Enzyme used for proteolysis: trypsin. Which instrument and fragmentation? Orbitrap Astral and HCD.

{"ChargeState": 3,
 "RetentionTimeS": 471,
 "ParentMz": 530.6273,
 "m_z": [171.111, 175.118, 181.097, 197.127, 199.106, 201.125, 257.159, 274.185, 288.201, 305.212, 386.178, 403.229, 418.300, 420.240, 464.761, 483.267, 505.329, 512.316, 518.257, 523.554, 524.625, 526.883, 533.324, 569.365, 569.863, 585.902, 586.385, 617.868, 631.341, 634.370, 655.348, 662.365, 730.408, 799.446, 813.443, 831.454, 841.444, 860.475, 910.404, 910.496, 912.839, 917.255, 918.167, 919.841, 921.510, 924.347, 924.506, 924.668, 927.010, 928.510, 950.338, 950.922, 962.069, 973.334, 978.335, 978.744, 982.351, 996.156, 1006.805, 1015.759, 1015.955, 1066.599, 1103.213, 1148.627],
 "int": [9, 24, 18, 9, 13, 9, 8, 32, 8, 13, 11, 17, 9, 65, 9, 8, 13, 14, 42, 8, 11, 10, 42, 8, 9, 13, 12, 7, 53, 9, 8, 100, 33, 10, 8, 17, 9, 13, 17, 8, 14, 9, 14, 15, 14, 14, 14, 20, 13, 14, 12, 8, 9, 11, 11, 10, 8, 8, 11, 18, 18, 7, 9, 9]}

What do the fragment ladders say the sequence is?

The neutral mass calculated from the precursor m/z 530.6273 and charge 3+ is 1588.860 Da.

y-ion series, C-terminus onward, starting at 19.018 (water plus a proton):
y1 175.118: +156.100 = R
y2 274.185: +99.067 = V
y3 403.229: +129.044 = E
y4 518.257: +115.028 = D
y5 631.341: +113.084 = L/I
y6 730.408: +99.067 = V
y7 831.454: +101.046 = T
y8 928.510: +97.056 = P
Beyond the last y ion, up to the whole peptide (MH+): 661.36 = a stretch that the mass alone does not identify

b ions read from the N-terminal end; the starting point is a proton (1.007):
b1 420.240: +419.233 = D with the terminal +304.21
b2 533.324: +113.084 = L/I
b3 662.365: +129.041 = E
b5 860.475: +198.110 = perhaps P + T (order unknown)

The match is the peptide [TMTpro]-DLEPTVIDEVR. Its calculated mass is 1588.863 Da. The ladders do not distinguish L from I.

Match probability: 99%
Interpreted peaks: 175.118 y1 | 274.185 y2 | 403.229 y3 | 518.257 y4 | 631.341 y5 | 730.408 y6 | 831.454 y7 | 928.510 y8 | 464.761 y8++ | 420.240 b1 | 533.324 b2 | 662.365 b3 | 860.475 b5 | 257.159 y2-NH3 | 813.443 y7-H2O | 910.496 y8-H2O | 505.329 a2 | 634.370 a3 | 524.625 precursor-H2O+++ | 171.111 internal PT-CO | 181.097 internal PT-H2O | 199.106 internal PT | 201.125 internal TV | 305.212 cleaved tag